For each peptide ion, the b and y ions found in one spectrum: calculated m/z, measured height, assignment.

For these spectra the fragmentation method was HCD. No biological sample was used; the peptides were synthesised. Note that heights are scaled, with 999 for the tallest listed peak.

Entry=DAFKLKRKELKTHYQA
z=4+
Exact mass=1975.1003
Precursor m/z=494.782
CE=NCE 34
M/Z & Relative intensity & ion \\
187.071 & 400 & b2 \\
218.114 & 114 & y2 \\
334.140 & 43 & b3 \\
374.193 & 14 & y6^2 \\
381.177 & 57 & y3 \\
410.584 & 29 & b10^3 \\
430.261 & 43 & b7^2 \\
430.735 & 71 & y7^2 \\
453.282 & 86 & b11^3 \\
494.309 & 228 & b8^2 \\
495.256 & 257 & y8^2 \\
505.632 & 14 & y12^3 \\
518.236 & 14 & y4 \\
532.651 & 999 & b13^3 \\
548.330 & 100 & y13^3 \\
558.830 & 171 & b9^2 \\
587.005 & 728 & b14^3 \\
597.353 & 271 & y14^3 \\
615.372 & 243 & b10^2 \\
621.032 & 71 & y15^3 \\
629.691 & 128 & b15^3 \\
679.419 & 43 & b11^2 \\
701.402 & 29 & y11^2 \\
757.944 & 71 & y12^2 \\
798.473 & 57 & b13^2 \\

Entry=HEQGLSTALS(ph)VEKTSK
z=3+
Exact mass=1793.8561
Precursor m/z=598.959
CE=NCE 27
M/Z & Relative intensity & ion \\
147.113 & 280 & y1 \\
234.145 & 130 & y2 \\
267.109 & 490 & b2 \\
335.193 & 170 & y3 \\
346.203 & 130 & y6^2 \\
412.698 & 150 & b8^2 \\
429.702 & 130 & y7^2 \\
452.189 & 180 & b4 \\
463.287 & 240 & y4 \\
469.241 & 90 & b9^2 \\
521.763 & 190 & y9^2 \\
565.273 & 430 & b5 \\
572.286 & 310 & y10^2 \\
592.330 & 539 & y5 \\
652.305 & 240 & b6 \\
691.398 & 200 & y6 \\
753.353 & 350 & b7 \\
824.390 & 999 & b8 \\
824.883 & 120 & b15^2 \\
829.406 & 320 & y15^2 \\
858.397 & 500 & y7 \\
937.474 & 220 & b9 \\
971.481 & 160 & y8 \\

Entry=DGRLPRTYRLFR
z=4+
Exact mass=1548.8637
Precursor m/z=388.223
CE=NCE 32
M/Z & Relative intensity & ion \\
175.119 & 999 & y1 \\
322.187 & 350 & y2 \\
329.157 & 300 & b3 \\
348.201 & 100 & b6^2 \\
370.217 & 450 & y8^3 \\
372.540 & 150 & b9^3 \\
377.722 & 300 & y5^2 \\
407.912 & 500 & y9^3 \\
428.245 & 450 & y6^2 \\
435.271 & 250 & y3 \\
442.241 & 150 & b4 \\
459.258 & 150 & b11^3 \\
480.257 & 150 & b8^2 \\
539.294 & 100 & b5 \\

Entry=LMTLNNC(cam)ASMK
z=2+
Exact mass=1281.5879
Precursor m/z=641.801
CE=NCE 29
M/Z & Relative intensity & ion \\
147.113 & 90 & y1 \\
245.132 & 330 & b2 \\
278.153 & 60 & y2 \\
346.180 & 200 & b3 \\
365.185 & 130 & y3 \\
436.222 & 80 & y4 \\
469.215 & 60 & y8^2 \\
519.739 & 80 & y9^2 \\
585.259 & 40 & y10^2 \\
596.253 & 100 & y5 \\
710.296 & 200 & y6 \\
824.339 & 669 & y7 \\
937.423 & 320 & y8 \\
1038.471 & 999 & y9 \\
1169.511 & 100 & y10 \\

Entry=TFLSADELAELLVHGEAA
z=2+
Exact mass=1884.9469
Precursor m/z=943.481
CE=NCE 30
M/Z & Relative intensity & ion \\
161.092 & 40 & y2 \\
249.123 & 999 & b2 \\
347.156 & 10 & y4 \\
362.207 & 190 & b3 \\
449.239 & 90 & b4 \\
484.215 & 639 & y5 \\
520.277 & 30 & b5 \\
583.283 & 220 & y6 \\
635.304 & 50 & b6 \\
696.367 & 180 & y7 \\
764.346 & 50 & b7 \\
809.452 & 160 & y8 \\
877.430 & 30 & b8 \\
938.494 & 190 & y9 \\
948.467 & 10 & b9 \\
1009.531 & 290 & y10 \\
1077.510 & 40 & b10 \\
1122.615 & 150 & y11 \\
1251.658 & 80 & y12 \\
1366.685 & 170 & y13 \\
1437.722 & 120 & y14 \\
1524.754 & 190 & y15 \\
1637.838 & 40 & y16 \\

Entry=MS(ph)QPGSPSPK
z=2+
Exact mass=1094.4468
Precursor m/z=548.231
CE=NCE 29
M/Z & Relative intensity & ion \\
147.113 & 20 & y1 \\
244.166 & 100 & y2 \\
299.046 & 20 & b2 \\
331.198 & 10 & y3 \\
335.182 & 180 & y7^2 \\
428.250 & 100 & y4 \\
515.282 & 40 & y5 \\
572.304 & 90 & y6 \\
669.357 & 999 & y7 \\
797.415 & 20 & y8 \\
964.414 & 20 & y9 \\

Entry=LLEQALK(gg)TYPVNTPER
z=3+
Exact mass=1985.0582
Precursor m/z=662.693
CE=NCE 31
M/Z & Relative intensity & ion \\
175.119 & 40 & y1 \\
227.175 & 170 & b2 \\
356.218 & 70 & b3 \\
401.214 & 90 & y3 \\
406.717 & 220 & y7^2 \\
484.277 & 20 & b4 \\
488.248 & 60 & y8^2 \\
502.262 & 90 & y4 \\
555.314 & 100 & b5 \\
616.305 & 320 & y5 \\
659.841 & 40 & y10^2 \\
668.398 & 50 & b6 \\
715.373 & 140 & y6 \\
716.383 & 90 & y11^2 \\
751.902 & 20 & y12^2 \\
812.426 & 999 & y7 \\
880.452 & 30 & y14^2 \\
910.536 & 20 & b7 \\
936.994 & 20 & y15^2 \\
975.489 & 160 & y8 \\
1011.583 & 30 & b8 \\
1076.537 & 180 & y9 \\
1174.647 & 20 & b9 \\
1318.675 & 30 & y10 \\

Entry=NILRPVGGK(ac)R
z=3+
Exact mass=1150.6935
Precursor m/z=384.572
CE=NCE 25
M/Z & Relative intensity & ion \\
175.119 & 20 & y1 \\
201.627 & 10 & y3^2 \\
228.134 & 30 & b2 \\
230.137 & 20 & y4^2 \\
328.198 & 30 & y6^2 \\
341.218 & 10 & b3 \\
402.246 & 20 & y3 \\
406.248 & 150 & y7^2 \\
459.267 & 100 & y4 \\
462.791 & 999 & y8^2 \\
519.333 & 80 & y9^2 \\
558.336 & 10 & y5 \\
655.389 & 60 & y6 \\

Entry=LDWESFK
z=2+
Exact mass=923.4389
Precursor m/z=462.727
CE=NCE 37
M/Z & Relative intensity & ion \\
147.113 & 559 & y1 \\
229.118 & 200 & b2 \\
294.181 & 559 & y2 \\
381.213 & 999 & y3 \\
510.256 & 440 & y4 \\
696.335 & 529 & y5 \\
811.362 & 529 & y6 \\

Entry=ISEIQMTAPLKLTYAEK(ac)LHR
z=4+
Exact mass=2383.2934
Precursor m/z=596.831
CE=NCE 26
M/Z & Relative intensity & ion \\
175.119 & 110 & y1 \\
201.123 & 340 & b2 \\
330.166 & 270 & b3 \\
398.227 & 30 & y6^2 \\
425.262 & 60 & y3 \\
443.250 & 50 & b4 \\
479.759 & 40 & y7^2 \\
504.296 & 250 & y12^3 \\
527.975 & 100 & y13^3 \\
530.283 & 50 & y8^2 \\
561.658 & 110 & y14^3 \\
571.309 & 30 & b5 \\
586.825 & 40 & y9^2 \\
595.367 & 40 & y4 \\
605.338 & 280 & y15^3 \\
648.024 & 390 & y16^3 \\
650.872 & 100 & y10^2 \\
685.719 & 470 & y17^3 \\
702.349 & 40 & b6 \\
713.902 & 30 & b13^2 \\
724.410 & 160 & y5 \\
728.733 & 360 & y18^3 \\
737.401 & 40 & b19^3 \\
755.941 & 829 & y12^2 \\
757.744 & 919 & y19^3 \\
791.459 & 470 & y13^2 \\
795.447 & 260 & y6 \\
841.983 & 999 & y14^2 \\
907.503 & 979 & y15^2 \\
958.510 & 100 & y7 \\
971.533 & 470 & y16^2 \\
1028.075 & 120 & y17^2 \\
1059.558 & 100 & y8 \\

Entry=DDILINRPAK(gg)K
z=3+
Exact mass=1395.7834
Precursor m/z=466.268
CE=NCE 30
M/Z & Relative intensity & ion \\
147.113 & 60 & y1 \\
231.061 & 140 & b2 \\
344.145 & 90 & b3 \\
357.224 & 20 & y5^2 \\
389.251 & 30 & y2 \\
414.246 & 170 & y6^2 \\
457.229 & 20 & b4 \\
460.288 & 10 & y3 \\
470.788 & 649 & y7^2 \\
527.330 & 999 & y8^2 \\
557.341 & 70 & y4 \\
583.872 & 270 & y9^2 \\
641.385 & 30 & y10^2 \\
713.442 & 20 & y5 \\
827.485 & 90 & y6 \\
940.569 & 50 & y7 \\